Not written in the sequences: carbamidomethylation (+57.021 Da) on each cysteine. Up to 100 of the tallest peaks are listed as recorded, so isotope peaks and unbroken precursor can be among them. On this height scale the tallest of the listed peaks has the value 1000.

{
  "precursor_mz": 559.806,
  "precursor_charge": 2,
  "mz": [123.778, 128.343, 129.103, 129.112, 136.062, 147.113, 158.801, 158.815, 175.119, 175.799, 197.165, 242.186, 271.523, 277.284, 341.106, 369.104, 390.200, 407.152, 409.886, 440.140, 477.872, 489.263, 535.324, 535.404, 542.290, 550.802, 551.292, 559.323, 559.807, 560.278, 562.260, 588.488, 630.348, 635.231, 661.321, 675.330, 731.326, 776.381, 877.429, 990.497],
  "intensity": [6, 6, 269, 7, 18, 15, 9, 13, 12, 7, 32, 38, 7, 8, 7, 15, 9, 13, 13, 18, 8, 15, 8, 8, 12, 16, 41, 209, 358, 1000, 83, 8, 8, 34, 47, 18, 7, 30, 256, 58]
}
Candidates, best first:
* KITTADVNEK [99%]
Modified residues: none | Molecular formula: C47H83N13O18 | Calculated mass: 1117.5979 Da | Cleavages seen: 7 of 9 | Protein: NF-X1-type zinc finger protein NFXL1 (NFXL1, Q6ZNB6) | Location: 750-759 | Protein's organism: Homo sapiens | Order not shown by the fragments: A5-D6, N8-E9
Ion assignments:
129.103 y1-H2O
147.113 y1
242.186 b2
390.200 y3
489.263 y4
550.802 parent-H2O^2+
551.292 parent-NH3^2+
559.807 parent^2+
630.348 b6
675.330 y6
776.381 y7
877.429 y8
990.497 y9

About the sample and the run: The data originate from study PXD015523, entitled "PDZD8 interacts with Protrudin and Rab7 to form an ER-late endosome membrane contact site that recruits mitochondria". Species: Homo sapiens. Proteins were proteolysed with trypsin. Mass spectrometer: Q Exactive Plus. Fragments with a clear isotope pattern were recalculated as singly charged ions.